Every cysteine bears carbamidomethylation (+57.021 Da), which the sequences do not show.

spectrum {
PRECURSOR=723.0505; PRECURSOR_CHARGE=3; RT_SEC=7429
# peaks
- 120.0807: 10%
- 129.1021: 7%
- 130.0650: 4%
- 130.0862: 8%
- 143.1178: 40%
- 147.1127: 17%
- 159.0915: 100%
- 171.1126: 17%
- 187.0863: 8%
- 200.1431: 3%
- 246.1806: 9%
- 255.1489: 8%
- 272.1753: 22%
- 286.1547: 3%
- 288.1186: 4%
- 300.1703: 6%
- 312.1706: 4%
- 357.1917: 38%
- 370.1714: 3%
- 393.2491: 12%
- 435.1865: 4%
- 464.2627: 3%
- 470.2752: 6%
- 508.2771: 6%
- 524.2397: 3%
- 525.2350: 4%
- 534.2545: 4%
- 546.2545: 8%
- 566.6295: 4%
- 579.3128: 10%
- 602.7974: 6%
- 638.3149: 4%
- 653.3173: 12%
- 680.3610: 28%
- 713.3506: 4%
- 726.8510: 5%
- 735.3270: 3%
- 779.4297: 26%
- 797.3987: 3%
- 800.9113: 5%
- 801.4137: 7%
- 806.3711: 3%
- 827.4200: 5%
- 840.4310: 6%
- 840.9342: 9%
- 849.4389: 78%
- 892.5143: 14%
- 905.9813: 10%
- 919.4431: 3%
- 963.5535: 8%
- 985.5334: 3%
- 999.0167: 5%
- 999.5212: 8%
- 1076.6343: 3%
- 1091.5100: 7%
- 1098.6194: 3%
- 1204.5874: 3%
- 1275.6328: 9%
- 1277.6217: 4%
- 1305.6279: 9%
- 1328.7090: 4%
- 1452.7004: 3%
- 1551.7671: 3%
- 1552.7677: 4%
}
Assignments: y1+ +K (147.11); y2+ +V (246.18); y3+ +F (393.25); y4+ +D (508.28); y5+ +A (579.31); y6+ +T (680.36); y7+ +V (779.43); y8+ +I (892.51); y9+ +A (963.55); y10+ +L (1076.63); y12+ +TE(na) (1328.71); y15++ +GSQ (800.91); y16++ +P (849.44); y17++ +L (905.98); y18++ +W (999.02); b2+ +AV (171.11); b3+ +W (357.19); b4+ +L (470.28); b10+ (1091.51); b11+ +L (1204.59); b12+ +A (1275.63); y1-H2O+ (129.10); y1-NH3+ (130.09); y16-H2O++ (840.43); a2+ (143.12); internal-WL-CO (272.18); internal-VW (286.15); internal-TAD (288.12); internal-WL (300.17); internal-PGSQ (370.17); internal-TADF (435.19); imm F (120.08); imm W (159.09); y15++ M+1 (801.41); y16-H2O++ M+1 (840.93); y18++ M+1 (999.52)
Top hit: AVWLPGSQTELAIVTADFVK plus a sodium ion in place of a proton (+21.982 Da), site not determined (90%)
Measured neutral mass: 2166.130 Da

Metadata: Protease for the digest: trypsin. Instrument: Orbitrap Exploris 480; fragmentation: HCD.